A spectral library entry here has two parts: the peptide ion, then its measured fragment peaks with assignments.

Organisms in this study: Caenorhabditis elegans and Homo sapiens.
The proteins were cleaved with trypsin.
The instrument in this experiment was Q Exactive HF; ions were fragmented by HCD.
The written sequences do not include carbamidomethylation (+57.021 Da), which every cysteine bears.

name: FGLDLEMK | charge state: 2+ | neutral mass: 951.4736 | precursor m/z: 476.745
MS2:
MZ:72.08 relInt:14
MZ:84.08 relInt:22 ann:immonium K-17
MZ:86.10 relInt:234 ann:immonium L/I
MZ:104.05 relInt:18 ann:immonium M
MZ:120.08 relInt:1000 ann:immonium F
MZ:129.10 relInt:59 ann:y1-18
MZ:130.09 relInt:30 ann:y1-17
MZ:143.12 relInt:20 ann:int(GL-28)
MZ:147.11 relInt:79 ann:y1
MZ:171.11 relInt:20 ann:int(GL)
MZ:177.10 relInt:86 ann:a2
MZ:201.12 relInt:35 ann:int(LD-28)
MZ:205.10 relInt:106 ann:b2
MZ:210.04 relInt:13
MZ:215.14 relInt:11 ann:int(LE-28)
MZ:229.12 relInt:50 ann:int(LD)
MZ:243.13 relInt:30 ann:int(LE)
MZ:260.14 relInt:15 ann:y2-18
MZ:278.15 relInt:158 ann:y2
MZ:286.14 relInt:60 ann:int(GLD)
MZ:342.20 relInt:17 ann:int(LDL)
MZ:358.16 relInt:43 ann:int(DLE)
MZ:371.23 relInt:13
MZ:389.18 relInt:44 ann:y3-18
MZ:399.22 relInt:12 ann:int(GLDL)
MZ:407.19 relInt:39 ann:y3
MZ:415.19 relInt:17
MZ:471.25 relInt:12 ann:int(LDLE)
MZ:520.28 relInt:47 ann:y4
MZ:528.27 relInt:23
MZ:635.31 relInt:73 ann:y5
MZ:748.39 relInt:41 ann:y6
MZ:805.41 relInt:105 ann:y7
Match probability: 0.99

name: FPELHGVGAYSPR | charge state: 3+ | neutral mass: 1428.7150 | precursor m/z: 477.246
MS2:
MZ:101.07 relInt:125
MZ:110.07 relInt:429 ann:immonium H
MZ:120.08 relInt:1000 ann:immonium F
MZ:128.09 relInt:404
MZ:129.10 relInt:280
MZ:130.09 relInt:106
MZ:136.08 relInt:273 ann:immonium Y
MZ:147.11 relInt:254
MZ:156.09 relInt:168
MZ:157.13 relInt:73
MZ:173.13 relInt:542
MZ:175.12 relInt:214 ann:y1
MZ:183.15 relInt:287
MZ:199.11 relInt:64 ann:int(PE-28)
MZ:201.12 relInt:192
MZ:207.11 relInt:97
MZ:211.14 relInt:169
MZ:220.11 relInt:89
MZ:227.10 relInt:168 ann:int(PE)
MZ:237.12 relInt:88
MZ:244.17 relInt:164
MZ:246.16 relInt:338
MZ:251.15 relInt:88 ann:int(LH)
MZ:255.15 relInt:110 ann:y2-17
MZ:272.17 relInt:81 ann:y2
MZ:303.17 relInt:108
MZ:324.23 relInt:67
MZ:345.68 relInt:95
MZ:359.20 relInt:86 ann:y3
MZ:361.18 relInt:97
MZ:472.24 relInt:166 ann:y9^2
MZ:522.27 relInt:97 ann:y4
MZ:541.22 relInt:69
MZ:550.23 relInt:106
MZ:559.32 relInt:131
MZ:593.30 relInt:106 ann:y5
MZ:640.33 relInt:70
MZ:641.83 relInt:92 ann:y12^2
MZ:650.32 relInt:257 ann:y6
MZ:806.42 relInt:236 ann:y8
Match probability: 0.99

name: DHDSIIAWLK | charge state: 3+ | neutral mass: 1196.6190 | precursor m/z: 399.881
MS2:
MZ:84.08 relInt:81 ann:immonium K-17
MZ:86.10 relInt:800 ann:immonium L/I
MZ:110.07 relInt:38 ann:immonium H
MZ:120.08 relInt:41
MZ:123.12 relInt:86
MZ:129.10 relInt:106 ann:y1-18
MZ:130.07 relInt:38
MZ:130.09 relInt:65 ann:y1-17
MZ:147.11 relInt:148 ann:y1
MZ:157.13 relInt:50
MZ:159.07 relInt:50
MZ:159.09 relInt:158 ann:immonium W
MZ:184.13 relInt:94
MZ:187.09 relInt:58
MZ:202.11 relInt:143
MZ:216.12 relInt:153
MZ:227.59 relInt:67
MZ:230.13 relInt:74 ann:int(AW-28)
MZ:250.15 relInt:1000
MZ:253.09 relInt:234 ann:b2
MZ:258.12 relInt:251 ann:int(AW)
MZ:260.20 relInt:228 ann:y2
MZ:261.62 relInt:50
MZ:263.16 relInt:58
MZ:270.62 relInt:36
MZ:272.18 relInt:68
MZ:350.11 relInt:47 ann:b3-18
MZ:368.12 relInt:209 ann:b3
MZ:371.21 relInt:62 ann:int(IAW)
MZ:437.14 relInt:206 ann:b4-18
MZ:446.28 relInt:84 ann:y3
MZ:455.15 relInt:256 ann:b4
MZ:459.27 relInt:59
MZ:472.17 relInt:37
MZ:517.31 relInt:209 ann:y4
MZ:522.23 relInt:38
MZ:540.24 relInt:42
MZ:550.23 relInt:126 ann:b5-18
MZ:568.24 relInt:69 ann:b5
MZ:630.40 relInt:53 ann:y5
Match probability: 0.99

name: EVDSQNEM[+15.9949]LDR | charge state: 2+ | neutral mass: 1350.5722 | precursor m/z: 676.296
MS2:
MZ:101.07 relInt:266 ann:immonium Q
MZ:102.06 relInt:166 ann:a1
MZ:110.07 relInt:178
MZ:129.10 relInt:267
MZ:130.09 relInt:115
MZ:133.09 relInt:127
MZ:136.08 relInt:289
MZ:147.11 relInt:275
MZ:171.08 relInt:161
MZ:175.07 relInt:155
MZ:175.12 relInt:582 ann:y1
MZ:183.11 relInt:544
MZ:185.09 relInt:127
MZ:201.12 relInt:1000 ann:a2
MZ:203.07 relInt:157
MZ:203.10 relInt:729
MZ:211.11 relInt:395 ann:b2-18
MZ:231.10 relInt:688
MZ:239.15 relInt:151
MZ:258.15 relInt:145
MZ:290.15 relInt:188 ann:y2
MZ:299.14 relInt:154
MZ:301.19 relInt:180
MZ:303.18 relInt:206
MZ:326.13 relInt:199 ann:b3-18
MZ:356.13 relInt:223
MZ:403.23 relInt:170 ann:y3
MZ:519.25 relInt:330
MZ:550.26 relInt:139 ann:y4
MZ:618.32 relInt:263
MZ:643.30 relInt:198
MZ:679.31 relInt:128 ann:y5
MZ:719.37 relInt:368
MZ:729.35 relInt:270 ann:y6-64
MZ:793.35 relInt:287 ann:y6
MZ:882.43 relInt:624
MZ:944.44 relInt:155 ann:y8-64
MZ:1059.47 relInt:300 ann:y9-64
MZ:1112.52 relInt:167
MZ:1123.47 relInt:210 ann:y9
Match probability: 0.99